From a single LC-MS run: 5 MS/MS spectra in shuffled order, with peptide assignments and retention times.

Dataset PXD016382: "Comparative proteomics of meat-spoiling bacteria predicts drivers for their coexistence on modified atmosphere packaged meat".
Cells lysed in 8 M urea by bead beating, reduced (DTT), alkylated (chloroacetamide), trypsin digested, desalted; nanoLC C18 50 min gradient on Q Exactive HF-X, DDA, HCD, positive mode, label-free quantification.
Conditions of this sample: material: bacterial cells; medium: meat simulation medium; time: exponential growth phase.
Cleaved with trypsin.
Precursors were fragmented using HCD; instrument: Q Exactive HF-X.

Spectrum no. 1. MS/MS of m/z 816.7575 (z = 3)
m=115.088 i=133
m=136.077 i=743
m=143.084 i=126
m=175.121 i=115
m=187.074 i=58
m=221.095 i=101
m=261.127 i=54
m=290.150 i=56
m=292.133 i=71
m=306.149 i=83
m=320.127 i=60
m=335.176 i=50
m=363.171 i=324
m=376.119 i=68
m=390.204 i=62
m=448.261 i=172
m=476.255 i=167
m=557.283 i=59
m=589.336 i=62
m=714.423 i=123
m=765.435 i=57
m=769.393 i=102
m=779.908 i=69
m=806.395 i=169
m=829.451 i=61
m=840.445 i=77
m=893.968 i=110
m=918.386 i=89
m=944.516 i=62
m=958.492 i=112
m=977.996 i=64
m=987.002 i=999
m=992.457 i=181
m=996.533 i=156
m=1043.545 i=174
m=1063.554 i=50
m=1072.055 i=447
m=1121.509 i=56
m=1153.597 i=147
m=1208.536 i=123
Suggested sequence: AAYGIGEEVVEEEKTEPVKNEK [99%]
Annotation: 987.00 [y17 2+], 136.08 [Y immonium], 1072.06 [y19 2+], 363.17 [b4], 1043.55 [y18 2+], 448.26 [a5], 476.26 [b5], 1153.60 [y20 2+], 115.09 [a2], 143.08 [b2], 714.42 [y6], 958.49 [y16 2+], 893.97 [y15 2+], 769.39 [y20 3+], 221.10 [int(YG)], 306.15 [b3], 292.13 [int(AYG)], 779.91 [y13 2+], 978.00 [y17-H2O 2+], 390.20 [y3], 944.52 [y8], 829.45 [y14 2+], 187.07 [int(GE)], 335.18 [a4]
Retention time: 40.8 min

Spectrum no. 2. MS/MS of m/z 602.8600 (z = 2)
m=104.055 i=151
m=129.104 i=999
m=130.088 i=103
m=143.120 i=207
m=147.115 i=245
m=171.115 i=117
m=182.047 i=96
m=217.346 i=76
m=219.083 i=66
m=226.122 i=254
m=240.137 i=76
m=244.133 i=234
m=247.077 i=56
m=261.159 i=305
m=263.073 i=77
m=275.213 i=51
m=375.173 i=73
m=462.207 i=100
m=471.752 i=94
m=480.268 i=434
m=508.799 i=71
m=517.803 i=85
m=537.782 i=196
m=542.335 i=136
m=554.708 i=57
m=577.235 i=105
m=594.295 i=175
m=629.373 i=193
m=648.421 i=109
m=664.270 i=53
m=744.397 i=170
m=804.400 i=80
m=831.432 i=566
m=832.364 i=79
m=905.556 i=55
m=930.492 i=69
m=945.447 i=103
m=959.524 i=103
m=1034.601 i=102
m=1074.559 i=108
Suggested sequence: AVEKEPYLKK [99%]
Annotation: 129.10 [y1-H2O], 147.12 [y1], 143.12 [a2], 171.12 [b2], 648.42 [y5], 130.09 [y1-NH3], 1034.60 [y8], 517.80 [y8 2+], 508.80 [y8-H2O 2+], 905.56 [y7], 275.21 [y2]
Probable co-eluting peptide: MDKSDSPALNK, charge 2, m/z 603.30; its peaks: 247.08 [b2], 261.16 [y2], 375.17 [b3], 462.21 [b4], 542.34 [y5], 577.24 [b5], 629.37 [y6], 664.27 [b6], 744.40 [y7], 831.43 [y8], 832.36 [b8], 945.45 [b9], 959.52 [y9], 1074.56 [y10]
Retention time: 24.9 min

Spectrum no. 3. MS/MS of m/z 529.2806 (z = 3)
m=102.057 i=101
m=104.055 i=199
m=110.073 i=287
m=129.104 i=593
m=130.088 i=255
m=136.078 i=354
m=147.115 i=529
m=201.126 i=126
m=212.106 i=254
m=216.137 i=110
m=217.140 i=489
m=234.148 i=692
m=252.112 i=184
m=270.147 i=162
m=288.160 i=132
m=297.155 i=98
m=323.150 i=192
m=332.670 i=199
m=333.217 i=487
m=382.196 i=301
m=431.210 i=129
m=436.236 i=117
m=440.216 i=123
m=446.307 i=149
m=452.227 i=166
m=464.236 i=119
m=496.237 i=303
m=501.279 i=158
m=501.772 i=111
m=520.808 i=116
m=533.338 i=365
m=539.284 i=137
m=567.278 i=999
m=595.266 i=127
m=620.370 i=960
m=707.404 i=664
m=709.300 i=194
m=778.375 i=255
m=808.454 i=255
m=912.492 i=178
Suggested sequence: MIHNAPNTSSSIVSK [99%]
Annotation: 567.28 [b5], 620.37 [y6], 234.15 [y2], 707.40 [y7], 129.10 [y1-H2O], 147.12 [y1], 217.14 [a2], 333.22 [y3], 533.34 [y5], 496.24 [b4], 382.20 [b3], 110.07 [H immonium], 130.09 [y1-NH3], 808.45 [y8], 778.38 [b7], 212.11 [int(PN)], 104.06 [M immonium], 332.67 [b6 2+], 323.15 [int(HNA)], 252.11 [int(HN)], 270.15 [int(SSI-H2O)], 446.31 [y4], 539.28 [a5], 288.16 [int(SSI)], 431.21 [b8-H2O 2+], 201.13 [int(SI)], 440.22 [b8 2+], 436.24 [int(IHNA)], 216.14 [y2-H2O]
Retention time: 31.2 min

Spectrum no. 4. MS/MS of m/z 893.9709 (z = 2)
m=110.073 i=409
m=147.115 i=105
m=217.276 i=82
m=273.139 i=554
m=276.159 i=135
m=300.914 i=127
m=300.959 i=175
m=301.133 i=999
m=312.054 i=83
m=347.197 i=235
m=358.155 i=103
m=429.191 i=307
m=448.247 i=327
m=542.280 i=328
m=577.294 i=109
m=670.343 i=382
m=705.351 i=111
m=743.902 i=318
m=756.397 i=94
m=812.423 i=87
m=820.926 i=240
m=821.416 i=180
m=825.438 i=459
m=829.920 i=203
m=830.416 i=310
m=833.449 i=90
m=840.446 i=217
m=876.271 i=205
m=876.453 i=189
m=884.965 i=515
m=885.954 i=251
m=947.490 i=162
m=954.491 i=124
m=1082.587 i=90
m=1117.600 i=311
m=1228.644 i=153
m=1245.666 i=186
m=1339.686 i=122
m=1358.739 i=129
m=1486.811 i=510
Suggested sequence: HYGALQGLNKQETAEK [99%]
Annotation: 301.13 [b2], 273.14 [a2], 884.97 [precursor-H2O 2+], 1486.81 [y14], 825.44 [y15 2+], 110.07 [H immonium], 670.34 [b6], 542.28 [b5], 448.25 [y4], 743.90 [y14 2+], 1117.60 [y10], 429.19 [b4], 347.20 [y3], 840.45 [b8], 1245.67 [y11], 947.49 [y8], 1228.64 [y11-NH3], 276.16 [y2], 1358.74 [y12], 954.49 [b9], 1339.69 [b12], 705.35 [y6], 577.29 [y5], 147.12 [y1], 358.16 [b3], 756.40 [b14 2+], 1082.59 [b10], 833.45 [y7]
Retention time: 31.0 min

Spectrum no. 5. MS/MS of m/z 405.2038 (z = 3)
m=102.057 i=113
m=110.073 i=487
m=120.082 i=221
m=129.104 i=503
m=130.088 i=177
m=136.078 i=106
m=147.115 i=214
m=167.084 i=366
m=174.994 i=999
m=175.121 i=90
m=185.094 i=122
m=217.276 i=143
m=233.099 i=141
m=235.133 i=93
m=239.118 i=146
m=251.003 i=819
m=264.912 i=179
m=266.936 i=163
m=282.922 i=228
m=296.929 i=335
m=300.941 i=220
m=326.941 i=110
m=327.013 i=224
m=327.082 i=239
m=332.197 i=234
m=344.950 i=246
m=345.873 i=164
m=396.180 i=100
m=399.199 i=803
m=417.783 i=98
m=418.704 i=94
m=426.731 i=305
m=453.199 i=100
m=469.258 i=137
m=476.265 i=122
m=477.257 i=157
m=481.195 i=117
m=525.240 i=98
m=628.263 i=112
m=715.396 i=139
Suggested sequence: EMTHFVHGQK [99%]
Annotation: 399.20 [precursor-H2O 3+], 129.10 [y1-H2O], 110.07 [H immonium], 426.73 [y7 2+], 332.20 [y3], 120.08 [F immonium], 147.12 [y1], 130.09 [y1-NH3], 477.26 [y8 2+], 233.10 [a2], 715.40 [y6], 469.26 [y4], 481.20 [b4-H2O], 102.06 [a1], 628.26 [b5-H2O], 525.24 [b9-H2O 2+], 235.13 [y4 2+]
Retention time: 25.0 min